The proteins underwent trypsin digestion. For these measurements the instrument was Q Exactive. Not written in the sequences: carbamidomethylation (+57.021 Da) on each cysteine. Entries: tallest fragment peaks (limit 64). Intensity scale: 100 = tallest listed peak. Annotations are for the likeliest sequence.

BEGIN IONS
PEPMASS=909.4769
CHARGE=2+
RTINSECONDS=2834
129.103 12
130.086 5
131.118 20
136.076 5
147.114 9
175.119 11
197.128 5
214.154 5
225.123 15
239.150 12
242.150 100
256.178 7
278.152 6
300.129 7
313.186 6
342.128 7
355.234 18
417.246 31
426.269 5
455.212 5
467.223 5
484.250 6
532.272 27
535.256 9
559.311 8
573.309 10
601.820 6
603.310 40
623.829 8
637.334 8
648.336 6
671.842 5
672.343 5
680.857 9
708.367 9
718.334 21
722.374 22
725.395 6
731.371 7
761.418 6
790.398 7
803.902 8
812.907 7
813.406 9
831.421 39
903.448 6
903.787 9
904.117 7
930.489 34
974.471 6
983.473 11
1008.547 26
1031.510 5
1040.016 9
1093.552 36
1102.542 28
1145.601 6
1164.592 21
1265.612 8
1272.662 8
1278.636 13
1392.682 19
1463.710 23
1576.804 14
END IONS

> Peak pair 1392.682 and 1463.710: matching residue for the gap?
They sit 71.028 apart, and that matches alanine (A) (residue mass 71.037).

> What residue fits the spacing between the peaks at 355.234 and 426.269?
It works out to 71.035, which fits alanine (A) (residue mass 71.037).

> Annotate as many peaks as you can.
147.114 -> y1+; 417.246 -> y4+; 532.272 -> y5+; 603.310 -> y6+; 718.334 -> y7+; 831.421 -> y8+; 930.489 -> y9+; 1093.552 -> y10+; 1164.592 -> y11+; 1278.636 -> y12+; 1392.682 -> y13+; 1463.710 -> y14+; 1576.804 -> y15+; 242.150 -> b2+; 355.234 -> b3+; 426.269 -> b4+; 725.395 -> b7+; 129.103 -> y1-H2O+; 130.086 -> y1-NH3+; 813.406 -> y8-H2O+; 225.123 -> b2-NH3+; 637.334 -> b6-NH3+; 708.367 -> b7-NH3+; 214.154 -> a2+; 300.129 -> ANN internal; 313.186 -> QIA internal; 136.076 -> Y immonium

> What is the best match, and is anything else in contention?
LQIANNAYVLDAN(+0.98)GNVK
Match probability: 0.99

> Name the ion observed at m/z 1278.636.
Ion y12+ is the peak at m/z 1278.636: the last 12 residues (NAYVLDANGNVK), charge 1+.

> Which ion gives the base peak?
Peak m/z 242.150 -> b2+: the first 2 residues (LQ), charge 1+.